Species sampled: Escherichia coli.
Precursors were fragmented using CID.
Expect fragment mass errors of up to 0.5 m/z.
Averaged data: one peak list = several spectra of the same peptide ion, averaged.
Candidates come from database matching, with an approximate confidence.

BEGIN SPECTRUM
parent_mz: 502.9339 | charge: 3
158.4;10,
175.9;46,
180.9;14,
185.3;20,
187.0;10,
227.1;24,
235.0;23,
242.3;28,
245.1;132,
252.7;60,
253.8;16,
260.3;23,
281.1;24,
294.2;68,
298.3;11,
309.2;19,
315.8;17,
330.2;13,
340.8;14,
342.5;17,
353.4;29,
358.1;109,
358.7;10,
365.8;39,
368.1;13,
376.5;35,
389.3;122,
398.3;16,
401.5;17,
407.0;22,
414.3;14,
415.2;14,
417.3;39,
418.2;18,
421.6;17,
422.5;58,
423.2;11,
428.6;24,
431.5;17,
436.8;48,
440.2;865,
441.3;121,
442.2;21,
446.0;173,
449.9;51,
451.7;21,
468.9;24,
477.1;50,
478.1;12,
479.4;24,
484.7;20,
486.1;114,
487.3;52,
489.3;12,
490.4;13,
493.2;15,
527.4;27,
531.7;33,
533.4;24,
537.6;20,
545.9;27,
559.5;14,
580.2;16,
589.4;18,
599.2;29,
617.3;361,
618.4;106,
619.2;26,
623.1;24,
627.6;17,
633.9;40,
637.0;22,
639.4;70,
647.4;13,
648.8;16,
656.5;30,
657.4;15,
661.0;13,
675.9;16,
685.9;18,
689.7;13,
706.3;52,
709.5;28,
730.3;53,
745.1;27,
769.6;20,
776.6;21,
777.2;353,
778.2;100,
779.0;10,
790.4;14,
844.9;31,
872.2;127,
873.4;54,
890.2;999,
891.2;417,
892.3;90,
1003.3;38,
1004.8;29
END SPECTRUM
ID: FSLEGGDALIPM(+15.99)LK, firm, 99%
Modified residues: oxidation on M12
Calculated monoisotopic mass: 1505.7800 Da
Residues the ladder does not order: F1-S2, L3-E4, G5-D7, P11-K14
Assigned peaks: b2 = 235.0, b8^2 = 389.3, b9^2 = 446.0, b4 = 477.1, b4 13C = 478.1, y4-H2O = 486.1, y5-H2O = 599.2, y5 = 617.3, y5 13C = 618.4, b7 = 706.3, y6 = 730.3, b8 = 777.2, b8 13C = 778.2, b9-H2O = 872.2, b9 = 890.2, b9 13C = 891.2, b10 = 1003.3